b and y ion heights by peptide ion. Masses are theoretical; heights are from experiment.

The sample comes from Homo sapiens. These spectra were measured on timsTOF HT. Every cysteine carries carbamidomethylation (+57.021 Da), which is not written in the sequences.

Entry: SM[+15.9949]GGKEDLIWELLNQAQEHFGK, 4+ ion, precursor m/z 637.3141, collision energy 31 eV
204.134 26 y2
235.075 15 b2
292.096 16 b3
349.118 37 b4
351.203 36 y3
361.145 28 b7²⁺
373.185 16 y6²⁺
408.704 27 y7²⁺
417.687 22 b8²⁺
472.733 24 y8²⁺
474.229 11 b9²⁺
477.213 31 b5
488.262 29 y4
529.754 37 y9²⁺
567.268 39 b10²⁺
586.296 36 y10²⁺
606.255 12 b6
617.304 38 y5
631.790 31 b11²⁺
642.838 97 y11²⁺
688.332 20 b12²⁺
707.360 50 y12²⁺
721.282 35 b7
745.363 52 y6
800.399 82 y13²⁺
801.895 49 b14²⁺
816.400 63 y7
834.366 96 b8
856.941 12 y14²⁺
865.925 20 b15²⁺
901.443 11 b16²⁺
944.458 18 y8
947.450 100 b9
965.472 11 b17²⁺
970.997 11 y16²⁺
1035.518 20 y17²⁺
1058.501 66 y9
1133.530 22 b10
1156.587 23 y20²⁺
1171.585 19 y10
1262.572 19 b11
1284.670 9 y11
1375.656 12 b12
1413.712 12 y12

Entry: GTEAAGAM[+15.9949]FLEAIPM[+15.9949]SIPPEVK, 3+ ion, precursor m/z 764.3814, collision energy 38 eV
246.181 4 y2
285.168 7 y5²⁺
288.119 4 b3
359.156 12 b4
375.224 3 y3
430.193 8 b5
458.744 8 y8²⁺
472.277 14 y4
487.215 10 b6
507.270 99 y9²⁺
558.252 6 b7
563.812 6 y10²⁺
569.329 100 y5
682.413 3 y6
705.287 4 b8
769.445 17 y7
852.356 5 b9
867.446 3 y15²⁺
916.481 5 y8
965.440 12 b10
1013.534 46 y9
1094.482 6 b11
1126.618 6 y10
1165.519 5 b12
1197.655 3 y11
1278.604 4 b13
1326.697 3 y12
1439.781 3 y13

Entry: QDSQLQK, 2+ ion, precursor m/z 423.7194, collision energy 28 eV
244.093 21 b2
275.171 16 y2
331.125 42 b3
388.255 100 y3
516.314 27 y4
572.267 16 b5
603.346 63 y5
700.326 32 b6
718.373 31 y6

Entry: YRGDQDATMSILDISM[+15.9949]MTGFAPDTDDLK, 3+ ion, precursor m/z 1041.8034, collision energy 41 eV
375.224 49 y3
803.378 26 y7
806.343 53 b7
833.891 32 b15²⁺
874.415 55 y8
907.390 45 b8
1021.484 67 y9
1038.431 57 b9
1043.490 100 y19²⁺
1051.963 79 b19²⁺
1078.505 59 y10
1125.497 33 b20²⁺
1161.016 67 b21²⁺
1179.553 32 y11
1544.661 33 y14

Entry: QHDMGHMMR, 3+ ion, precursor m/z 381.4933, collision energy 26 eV
287.633 78 y4²⁺
306.159 52 y2
437.200 65 y3
439.177 37 y7²⁺
507.707 83 y8²⁺
569.214 22 b5
574.259 70 y4
631.280 100 y5
762.321 59 y6
877.348 35 y7

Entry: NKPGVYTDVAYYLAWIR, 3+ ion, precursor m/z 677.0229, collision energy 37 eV
474.282 82 y3
528.287 37 y8²⁺
545.319 71 y4
658.404 80 y5
821.467 100 y6
974.494 31 b9
984.530 39 y7
1045.531 48 b10

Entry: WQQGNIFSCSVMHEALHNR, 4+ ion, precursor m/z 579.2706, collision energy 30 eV
289.162 70 y2
315.145 81 b2
426.221 48 y3
438.725 44 y7²⁺
443.204 77 b3
539.305 60 y4
553.780 98 y9²⁺
597.296 100 y10²⁺
610.342 42 y5
614.268 64 b5
677.311 56 y11²⁺
720.827 76 y12²⁺
727.352 41 b6
739.385 77 y6
794.361 80 y13²⁺
876.443 69 y7
1007.484 34 y8

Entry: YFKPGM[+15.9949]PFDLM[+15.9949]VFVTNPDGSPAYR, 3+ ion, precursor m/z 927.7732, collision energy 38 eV
311.139 11 b2
338.182 15 y2
409.219 13 y3
431.706 70 y8²⁺
439.234 20 b3
488.728 30 y9²⁺
492.736 13 b8²⁺
506.272 8 y4
536.287 15 b4
539.252 23 y10²⁺
588.786 13 y11²⁺
593.304 15 y5
593.308 24 b5
606.792 34 b10²⁺
650.326 21 y6
662.320 19 y12²⁺
680.309 19 b11²⁺
711.854 23 y13²⁺
729.843 34 b12²⁺
740.344 10 b6
765.353 27 y7
785.372 17 y14²⁺
803.378 19 b13²⁺
841.914 16 y15²⁺
852.912 44 b14²⁺
862.405 100 y8
903.436 27 b15²⁺
960.457 37 b16²⁺
976.448 13 y9
984.465 15 b8
1008.984 17 b17²⁺
1021.488 13 y18²⁺
1066.497 22 b18²⁺
1077.496 40 y10
1095.008 7 y19²⁺
1099.492 8 b9
1138.524 9 b20²⁺
1172.043 18 y21²⁺
1176.564 16 y11
1212.576 14 b10
1236.090 9 y22²⁺
1309.625 12 y23²⁺
1323.633 19 y12
1359.611 10 b11
1422.701 7 y13
1458.680 9 b12

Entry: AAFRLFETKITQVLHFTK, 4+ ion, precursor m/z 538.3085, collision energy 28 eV
266.648 100 y4²⁺
395.229 47 y3
532.288 39 y4
559.335 47 b5
607.866 41 y10²⁺
645.372 26 y5
658.390 48 y11²⁺
703.893 69 b12²⁺
706.404 77 b6
835.446 38 b7
936.494 41 b8
973.547 49 y8
1086.631 42 y9

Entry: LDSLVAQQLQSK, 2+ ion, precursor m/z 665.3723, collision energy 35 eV
316.150 61 b3
362.203 78 y3
429.234 57 b4
475.287 60 y4
528.303 92 b5
603.346 69 y5
727.398 52 b7
731.405 73 y6
802.442 65 y7
855.457 39 b8
901.510 44 y8
968.541 92 b9
1014.594 100 y9
1101.626 79 y10
1216.653 77 y11